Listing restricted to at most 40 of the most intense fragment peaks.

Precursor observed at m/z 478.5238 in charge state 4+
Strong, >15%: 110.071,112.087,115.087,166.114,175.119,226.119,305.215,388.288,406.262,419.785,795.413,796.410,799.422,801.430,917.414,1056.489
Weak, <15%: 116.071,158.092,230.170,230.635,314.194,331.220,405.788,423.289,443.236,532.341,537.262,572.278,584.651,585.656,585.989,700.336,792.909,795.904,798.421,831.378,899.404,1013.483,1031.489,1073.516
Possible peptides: {"[+304.2071]-TK[+304.2071]PQMQEERR": "very high"}
Molecular formula: C68[13C]14H141N21[15N]4O24S
Theoretical neutral mass: 1910.0653 Da
Share of listed intensity explained: 57%
Bond coverage: 6 of 9
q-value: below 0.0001
Taxon: Homo sapiens
Residues the ladder does not order: P3-Q4, M5-E7
Ions assigned:
y1: 175.119
y8-NH3: 1056.489
b2^2: 419.785
tag ion: 305.215
immonium R-NH3: 112.087
y2^2: 166.114
internal-PQ: 226.119
b1: 406.262
y8: 1073.516
y1-NH3: 158.092
y3^2: 230.635
y6-NH3: 831.378
y2: 331.220
y5-NH3: 700.336
b4^2: 532.341
y8^2: 537.262
y4-NH3: 572.278
y3-NH3: 443.236
y2-NH3: 314.194

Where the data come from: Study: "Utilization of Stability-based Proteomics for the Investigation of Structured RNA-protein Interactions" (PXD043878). The sample was obtained from Homo sapiens. Sample conditions: strain: LNCaP; material: nuclear lysate. Enzymatic digestion was performed using trypsin. Peptides were fragmented with HCD and the spectra were recorded on Orbitrap Exploris 480.